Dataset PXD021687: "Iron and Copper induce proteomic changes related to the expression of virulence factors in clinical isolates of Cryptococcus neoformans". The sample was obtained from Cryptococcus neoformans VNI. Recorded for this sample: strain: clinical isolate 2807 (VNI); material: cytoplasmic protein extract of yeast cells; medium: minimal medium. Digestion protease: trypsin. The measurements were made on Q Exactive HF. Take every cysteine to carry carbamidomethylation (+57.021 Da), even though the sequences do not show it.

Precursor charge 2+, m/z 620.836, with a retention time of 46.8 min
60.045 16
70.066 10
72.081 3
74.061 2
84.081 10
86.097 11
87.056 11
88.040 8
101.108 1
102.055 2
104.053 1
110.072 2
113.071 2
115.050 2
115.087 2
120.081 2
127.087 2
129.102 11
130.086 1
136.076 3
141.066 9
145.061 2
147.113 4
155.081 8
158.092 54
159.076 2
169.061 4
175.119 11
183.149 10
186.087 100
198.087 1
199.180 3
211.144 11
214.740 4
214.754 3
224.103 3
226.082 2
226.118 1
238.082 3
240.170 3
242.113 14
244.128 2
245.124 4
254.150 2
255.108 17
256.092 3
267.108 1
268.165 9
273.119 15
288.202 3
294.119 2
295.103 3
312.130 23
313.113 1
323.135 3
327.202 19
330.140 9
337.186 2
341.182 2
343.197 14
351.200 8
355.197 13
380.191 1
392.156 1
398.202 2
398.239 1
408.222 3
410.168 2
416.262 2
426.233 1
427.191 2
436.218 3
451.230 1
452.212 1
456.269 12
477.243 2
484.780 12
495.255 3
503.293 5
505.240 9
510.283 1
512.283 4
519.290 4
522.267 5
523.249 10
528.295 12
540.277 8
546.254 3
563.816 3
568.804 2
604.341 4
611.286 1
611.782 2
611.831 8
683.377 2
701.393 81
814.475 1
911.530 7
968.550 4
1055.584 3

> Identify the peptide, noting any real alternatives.
NASGPLPTSQIR
Assignment confidence: 0.99

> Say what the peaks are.
S immonium at 60.045, P immonium at 70.066, T immonium at 74.061, L/I immonium at 86.097, a1 at 87.056, internal GP-28 at 127.087, internal AS-18 at 141.066, internal SG at 145.061, internal GP at 155.081, a2 at 158.092, internal AS at 159.076, b2-17 at 169.061, y1 at 175.119, internal PL-28 at 183.149, b2 at 186.087, internal PL at 211.144, internal SGP-18 at 224.103, internal SGP at 242.113, a3 at 245.124, b3-18 at 255.108, b3-17 at 256.092, internal GPL at 268.165, b3 at 273.119, y2 at 288.202, b4-18 at 312.130, b4-17 at 313.113, b4 at 330.140, y6(2+) at 351.200, internal SGPL at 355.197, b5-17 at 410.168, y3 at 416.262, b5 at 427.191, y8(2+) at 456.269, y9(2+) at 484.780, y4 at 503.293, a6 at 512.283, y10-18(2+) at 519.290, b6-18 at 522.267, b6-17 at 523.249, y10(2+) at 528.295, b6 at 540.277, y11(2+) at 563.816, y5 at 604.341, p-18(2+) at 611.831, y6-18 at 683.377, y6 at 701.393, y7 at 814.475, y8 at 911.530, y9 at 968.550, y10 at 1055.584

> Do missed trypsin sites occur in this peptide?
There are none.